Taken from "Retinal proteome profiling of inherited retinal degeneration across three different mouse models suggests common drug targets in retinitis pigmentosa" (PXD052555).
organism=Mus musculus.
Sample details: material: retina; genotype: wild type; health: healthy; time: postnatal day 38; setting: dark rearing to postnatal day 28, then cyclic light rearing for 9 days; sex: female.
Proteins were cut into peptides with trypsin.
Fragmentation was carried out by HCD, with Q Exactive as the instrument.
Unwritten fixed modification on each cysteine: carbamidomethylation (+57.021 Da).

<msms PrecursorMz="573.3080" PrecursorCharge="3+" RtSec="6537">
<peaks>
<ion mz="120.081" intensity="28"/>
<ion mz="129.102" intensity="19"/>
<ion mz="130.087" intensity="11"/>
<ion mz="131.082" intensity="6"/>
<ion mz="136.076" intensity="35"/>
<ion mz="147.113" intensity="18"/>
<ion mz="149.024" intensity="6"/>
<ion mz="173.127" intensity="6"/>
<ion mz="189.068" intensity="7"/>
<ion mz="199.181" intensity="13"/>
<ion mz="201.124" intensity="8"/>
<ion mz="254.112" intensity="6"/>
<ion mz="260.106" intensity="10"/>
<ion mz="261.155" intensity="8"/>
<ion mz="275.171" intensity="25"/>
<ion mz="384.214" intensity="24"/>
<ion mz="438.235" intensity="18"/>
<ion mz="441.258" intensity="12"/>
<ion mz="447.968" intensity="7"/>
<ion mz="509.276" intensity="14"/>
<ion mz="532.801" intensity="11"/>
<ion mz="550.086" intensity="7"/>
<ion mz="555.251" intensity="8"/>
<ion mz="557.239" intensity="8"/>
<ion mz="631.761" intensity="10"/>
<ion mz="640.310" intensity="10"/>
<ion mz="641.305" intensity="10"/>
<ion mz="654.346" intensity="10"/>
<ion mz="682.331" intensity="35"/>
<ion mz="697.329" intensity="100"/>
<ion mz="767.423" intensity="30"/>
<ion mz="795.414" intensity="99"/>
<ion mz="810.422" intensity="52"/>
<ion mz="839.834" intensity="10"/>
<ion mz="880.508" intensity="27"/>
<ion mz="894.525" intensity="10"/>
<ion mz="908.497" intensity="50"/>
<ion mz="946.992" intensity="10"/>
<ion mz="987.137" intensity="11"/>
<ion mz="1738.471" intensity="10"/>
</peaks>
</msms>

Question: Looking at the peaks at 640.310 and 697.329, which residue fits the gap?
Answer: The match is glycine (G): gap 57.019, residue mass 57.021.

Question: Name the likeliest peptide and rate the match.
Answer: FGRYSALIIGMAYGAK (0.99)

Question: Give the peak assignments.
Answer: imm. F 120.081; y1-H2O 129.102; y1-NH3 130.087; imm. Y 136.076; y1 147.113; internal-GM 189.068; y2-NH3 201.124; internal-GMA 260.106; y3 275.171; y4 438.235; y5 509.276; y6 640.310; b6 682.331; y7 697.329; a7 767.423; b7 795.414; y8 810.422; a8 880.508; b8 908.497

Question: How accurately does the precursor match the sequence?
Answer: The computed m/z is 573.3080; the error is therefore 0.0 ppm.